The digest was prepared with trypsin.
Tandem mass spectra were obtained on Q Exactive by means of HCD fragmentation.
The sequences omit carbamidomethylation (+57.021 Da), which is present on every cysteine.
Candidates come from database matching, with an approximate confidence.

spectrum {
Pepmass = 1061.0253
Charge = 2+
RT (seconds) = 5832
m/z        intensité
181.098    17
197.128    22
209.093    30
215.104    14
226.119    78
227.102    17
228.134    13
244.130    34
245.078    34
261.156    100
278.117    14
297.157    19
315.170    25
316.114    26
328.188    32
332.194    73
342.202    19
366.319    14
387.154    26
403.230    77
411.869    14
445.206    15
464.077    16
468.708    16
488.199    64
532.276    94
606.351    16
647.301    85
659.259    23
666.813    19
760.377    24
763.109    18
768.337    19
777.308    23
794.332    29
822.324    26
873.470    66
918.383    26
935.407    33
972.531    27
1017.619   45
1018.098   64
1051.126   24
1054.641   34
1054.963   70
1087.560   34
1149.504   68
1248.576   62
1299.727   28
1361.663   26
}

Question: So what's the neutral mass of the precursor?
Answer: 2120.036 Da, where the mass equals 2 times (m/z − 1.00728).

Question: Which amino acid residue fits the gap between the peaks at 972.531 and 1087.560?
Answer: The spacing comes out at 115.029. That corresponds to aspartate (D), residue mass 115.027.

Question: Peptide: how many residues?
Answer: 19 amino acid residues.

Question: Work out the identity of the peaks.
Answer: y2 +NK = 261.16, y3 +A = 332.19, y4 +A = 403.23, y5 +E = 532.28, y6 +D = 647.30, y7 +L = 760.38, y8 +I = 873.47, y9 +V = 972.53, y10 +D = 1087.56, y12 +LV = 1299.73, b2 +KD = 244.13, b4 +ED = 488.20, b6 +GN = 659.26, b7 +Y = 822.32, b8 +L = 935.41, b10 +VD = 1149.50, b11 +V = 1248.58, b12 +I = 1361.66, y3-NH3 = 315.17, b2-H2O = 226.12, b2-NH3 = 227.10, b8-NH3 = 918.38, a7 = 794.33, int VD = 215.10, int DE = 245.08, int DEA = 316.11, int LVD = 328.19, int ILD = 342.20, int DEAA = 387.15

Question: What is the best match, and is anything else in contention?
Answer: KDEDGNYLVDVILDEAANK (confidence 99%)